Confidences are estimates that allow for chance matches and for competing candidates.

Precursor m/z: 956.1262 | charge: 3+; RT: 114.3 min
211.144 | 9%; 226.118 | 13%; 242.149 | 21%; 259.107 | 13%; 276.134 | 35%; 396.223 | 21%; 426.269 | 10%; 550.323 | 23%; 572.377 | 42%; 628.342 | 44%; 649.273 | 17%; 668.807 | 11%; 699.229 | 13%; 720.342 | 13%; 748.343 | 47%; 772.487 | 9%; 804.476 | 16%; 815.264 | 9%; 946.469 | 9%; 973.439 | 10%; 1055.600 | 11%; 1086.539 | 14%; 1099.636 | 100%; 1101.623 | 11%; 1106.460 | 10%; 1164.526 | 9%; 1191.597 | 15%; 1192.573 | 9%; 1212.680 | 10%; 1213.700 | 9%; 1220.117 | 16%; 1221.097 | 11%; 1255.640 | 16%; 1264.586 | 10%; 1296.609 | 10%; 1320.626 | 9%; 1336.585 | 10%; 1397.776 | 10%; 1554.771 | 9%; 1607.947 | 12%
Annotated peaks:
- 572.377: y5
- 772.487: y7 +SL
- 1099.636: y10 +PTE
- 550.323: y10(2+)
- 1397.776: y13 +GQL
- 1607.947: y15 +PL
- 804.476: y15(2+)
- 276.134: b2 +FQ
- 699.229: b6
- 259.107: b2-17
- 396.223: int PLGQ
- 426.269: int PSLK
Plausible peptides:
1) FQAGELDWAGMPLGQLPTESLPSLKK, carrying an iron(III) ion in place of three protons (+52.911 Da) at an undetermined site (uncertain)
Measured neutral mass: 2865.357 Da

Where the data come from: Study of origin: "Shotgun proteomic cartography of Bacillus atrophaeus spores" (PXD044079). The biological source of the sample is Bacillus atrophaeus ATCC 9372. Sample details: strain: ATCC 9372; material: spores; extract: SDS-PAGE single band, trypsin digest. The proteins were cleaved with trypsin. The instrument in this experiment was Q Exactive HF.